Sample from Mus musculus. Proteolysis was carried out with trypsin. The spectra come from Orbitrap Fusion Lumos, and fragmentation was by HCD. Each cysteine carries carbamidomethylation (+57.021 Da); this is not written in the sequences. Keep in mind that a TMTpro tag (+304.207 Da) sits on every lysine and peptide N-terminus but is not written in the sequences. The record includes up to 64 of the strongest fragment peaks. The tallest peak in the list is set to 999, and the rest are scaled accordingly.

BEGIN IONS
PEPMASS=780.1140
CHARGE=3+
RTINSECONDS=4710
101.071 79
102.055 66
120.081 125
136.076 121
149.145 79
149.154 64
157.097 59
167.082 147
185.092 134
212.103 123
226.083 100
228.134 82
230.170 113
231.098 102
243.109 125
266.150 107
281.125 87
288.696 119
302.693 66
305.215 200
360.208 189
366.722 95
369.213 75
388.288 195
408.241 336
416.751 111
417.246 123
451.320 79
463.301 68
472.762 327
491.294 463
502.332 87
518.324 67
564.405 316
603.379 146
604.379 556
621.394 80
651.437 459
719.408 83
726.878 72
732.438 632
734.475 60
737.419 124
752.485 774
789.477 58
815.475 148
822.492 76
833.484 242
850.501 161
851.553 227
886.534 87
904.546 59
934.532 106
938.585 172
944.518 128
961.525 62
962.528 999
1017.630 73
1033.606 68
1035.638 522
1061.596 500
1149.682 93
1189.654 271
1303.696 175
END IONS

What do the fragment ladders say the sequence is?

At charge 3+, a precursor m/z of 780.1140 gives a neutral mass of 2337.320 Da.

y series, read from the C-terminus, starting from water plus a proton (19.018):
y2 564.405: +545.387 = a gap, perhaps K(+304.21) + L/I
y3 651.437: +87.032 = S
y4 752.485: +101.048 = T
y5 851.553: +99.068 = V
y6 938.585: +87.032 = S
y7 1035.638: +97.053 = P
y8 1149.682: +114.044 = N
Beyond the last y ion, up to the whole peptide (MH+): 1188.65 = an unresolved gap

Reading from the N-terminal end, the b series starts at a proton (1.007):
b1 491.294: +490.287 = W with the terminal +304.21
b2 604.379: +113.085 = L/I
b3 732.438: +128.059 = Q
b4 833.484: +101.046 = T
b5 962.528: +129.044 = E
b6 1061.596: +99.068 = V
b7 1189.654: +128.058 = Q
b8 1303.696: +114.042 = N

These singly charged ions give only part of the sequence: WLQTEVQNPSVTS[545.387]. I and L are not distinguished.

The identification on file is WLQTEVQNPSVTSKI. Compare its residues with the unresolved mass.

545.387: K(+304.21)I, 545.386 by calculation
Its calculated mass is 2337.319 Da, and the precursor gives 2337.320.

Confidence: confident
Peak assignments: 962.528 [b5] | 752.485 [y4] | 732.438 [b3] | 604.379 [b2] | 1035.638 [y7] | 1061.596 [b6] | 491.294 [b1] | 651.437 [y3] | 564.405 [y2] | 1189.654 [b7] | 833.484 [b4] | 851.553 [y5] | 305.215 [whole tag] | 1303.696 [b8] | 938.585 [y6] | 815.475 [b4-H2O] | 167.082 [int(PS-H2O)] | 603.379 [int(TSK-H2O)] | 185.092 [int(PS)] | 944.518 [b5-H2O] | 243.109 [int(QN)] | 212.103 [int(NP)] | 934.532 [a5] | 231.098 [int(TE)] | 1149.682 [y8] | 228.134 [int(VQ)] | 621.394 [int(TSK)] | 101.071 [Q immonium] | 1017.630 [y7-H2O] | 463.301 [a1] | 1033.606 [a6] | 518.324 [y7(2+)] | 102.055 [E immonium] | 734.475 [y4-H2O] | 157.097 [int(PS-CO)] | 904.546 [int(PSVTSK)]